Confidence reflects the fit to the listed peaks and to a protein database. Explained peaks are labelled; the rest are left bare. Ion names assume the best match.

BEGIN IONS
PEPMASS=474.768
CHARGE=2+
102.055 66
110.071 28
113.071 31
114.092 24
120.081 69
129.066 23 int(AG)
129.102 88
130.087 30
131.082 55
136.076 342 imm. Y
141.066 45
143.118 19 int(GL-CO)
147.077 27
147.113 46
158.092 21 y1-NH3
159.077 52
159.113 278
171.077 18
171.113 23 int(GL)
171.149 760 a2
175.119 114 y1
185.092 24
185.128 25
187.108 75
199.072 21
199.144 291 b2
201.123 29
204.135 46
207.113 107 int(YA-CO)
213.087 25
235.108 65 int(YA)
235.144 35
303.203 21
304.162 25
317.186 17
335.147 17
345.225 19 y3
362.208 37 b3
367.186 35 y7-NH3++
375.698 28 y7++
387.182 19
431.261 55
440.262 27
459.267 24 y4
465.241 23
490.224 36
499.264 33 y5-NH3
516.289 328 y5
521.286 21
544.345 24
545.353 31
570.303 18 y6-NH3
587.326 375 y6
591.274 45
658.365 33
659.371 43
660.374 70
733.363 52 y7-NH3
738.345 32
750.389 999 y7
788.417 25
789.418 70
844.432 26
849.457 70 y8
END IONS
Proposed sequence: VVYAGNGLR
P(correct): 99%
Formula: C42H69N13O12
Calculated monoisotopic mass: 947.5189 Da
Share of listed intensity explained: 68%
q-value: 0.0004
Stretches of unproven order: G7-L8

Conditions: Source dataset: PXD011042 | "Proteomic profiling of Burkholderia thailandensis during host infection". The study covers Homo sapiens and Burkholderia thailandensis. The sample: extract: total lysate (input); fraction: gel band 10. Digestion enzyme: trypsin. Run on Q Exactive.